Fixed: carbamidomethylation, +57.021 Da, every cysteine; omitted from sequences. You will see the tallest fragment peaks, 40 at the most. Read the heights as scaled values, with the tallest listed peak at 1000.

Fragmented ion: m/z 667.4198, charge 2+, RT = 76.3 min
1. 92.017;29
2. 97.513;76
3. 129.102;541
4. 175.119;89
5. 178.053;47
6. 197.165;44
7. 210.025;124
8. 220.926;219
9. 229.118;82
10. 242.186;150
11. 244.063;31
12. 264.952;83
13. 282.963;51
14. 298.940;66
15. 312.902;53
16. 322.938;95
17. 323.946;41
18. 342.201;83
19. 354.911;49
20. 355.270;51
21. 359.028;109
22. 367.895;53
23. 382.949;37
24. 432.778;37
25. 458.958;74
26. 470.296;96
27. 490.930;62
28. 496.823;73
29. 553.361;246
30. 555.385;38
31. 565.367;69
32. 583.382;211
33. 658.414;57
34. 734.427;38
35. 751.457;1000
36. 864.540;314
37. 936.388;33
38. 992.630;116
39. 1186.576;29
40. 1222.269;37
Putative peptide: LDIKLPTHIKR (high, 99%)
Modifications: none | Molecular formula: C61H108N18O15 | Matched intensity: 58% | Backbone bonds with an ion: 6 of 10 | Precursor neutral mass: 1332.825 Da | Stretches of unproven order: L1-D2, P6-T7, H8-K10
Fragment ions:
1. 92.017;29 unknown
2. 97.513;76 unknown
3. 129.102;541 unknown
4. 175.119;89 y1
5. 178.053;47 unknown
6. 197.165;44 unknown
7. 210.025;124 unknown
8. 220.926;219 unknown
9. 229.118;82 b2
10. 242.186;150 int IK
11. 244.063;31 unknown
12. 264.952;83 unknown
13. 282.963;51 unknown
14. 298.940;66 unknown
15. 312.902;53 unknown
16. 322.938;95 unknown
17. 323.946;41 unknown
18. 342.201;83 b3
19. 354.911;49 unknown
20. 355.270;51 int IKL
21. 359.028;109 unknown
22. 367.895;53 unknown
23. 382.949;37 unknown
24. 432.778;37 y7²⁺
25. 458.958;74 unknown
26. 470.296;96 b4
27. 490.930;62 unknown
28. 496.823;73 y8²⁺
29. 553.361;246 y4
30. 555.385;38 a5
31. 565.367;69 b5-H2O
32. 583.382;211 b5
33. 658.414;57 prec-H2O²⁺
34. 734.427;38 y6-NH3
35. 751.457;1000 y6
36. 864.540;314 y7
37. 936.388;33 unknown
38. 992.630;116 y8
39. 1186.576;29 unknown
40. 1222.269;37 unknown

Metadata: The study's record names Leishmania tarentolae and Trypanosoma cruzi cruzi. Proteolysis was carried out with trypsin. Run on Q Exactive.